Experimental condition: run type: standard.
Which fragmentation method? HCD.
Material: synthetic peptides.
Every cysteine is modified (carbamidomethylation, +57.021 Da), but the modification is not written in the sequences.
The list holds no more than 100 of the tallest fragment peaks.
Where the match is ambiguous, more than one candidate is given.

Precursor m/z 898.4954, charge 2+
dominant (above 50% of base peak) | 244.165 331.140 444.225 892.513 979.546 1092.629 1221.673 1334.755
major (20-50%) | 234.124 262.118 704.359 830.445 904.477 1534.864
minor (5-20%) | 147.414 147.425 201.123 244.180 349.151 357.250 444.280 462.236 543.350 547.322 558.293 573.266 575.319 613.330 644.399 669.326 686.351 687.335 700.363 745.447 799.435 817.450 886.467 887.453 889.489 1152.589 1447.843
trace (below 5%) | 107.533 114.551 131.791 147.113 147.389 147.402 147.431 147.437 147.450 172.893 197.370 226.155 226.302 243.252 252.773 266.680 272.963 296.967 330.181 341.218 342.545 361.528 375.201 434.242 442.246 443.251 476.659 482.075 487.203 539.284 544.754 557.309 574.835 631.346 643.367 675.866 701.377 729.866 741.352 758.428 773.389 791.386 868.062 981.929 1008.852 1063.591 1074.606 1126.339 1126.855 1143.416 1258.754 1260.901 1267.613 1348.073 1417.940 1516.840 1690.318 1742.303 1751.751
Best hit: NFSILEISFTTVSIPK (confident)
Modifications: none
Theoretical neutral mass: 1794.9768 Da
Cleavages seen: 14 of 15
Measured neutral mass: 1794.976 Da
Order not fixed by the main ion series: N1-F2
Identified fragments: y1 147.113; int(SI) 201.123; y2-H2O 226.155; a2 234.124; y2 244.165; b2 262.118; b3-H2O 331.140; b3 349.151; y3 357.250; a4 434.242; int(SILE) 443.251; b4-H2O 444.225; y4 444.280; b4 462.236; y5 543.350; a5 547.322; b5-H2O 557.309; b5-NH3 558.293; b5 575.319; y6 644.399; b6-H2O 686.351; b6-NH3 687.335; b6 704.359; y7 745.447; b7-H2O 799.435; b7 817.450; b8-H2O 886.467; b8-NH3 887.453; prec-H2O(2+) 889.489; y8 892.513; b8 904.477; y9 979.546; y10 1092.629; b10 1152.589; y11 1221.673; y12 1334.755; y13 1447.843; y14 1534.864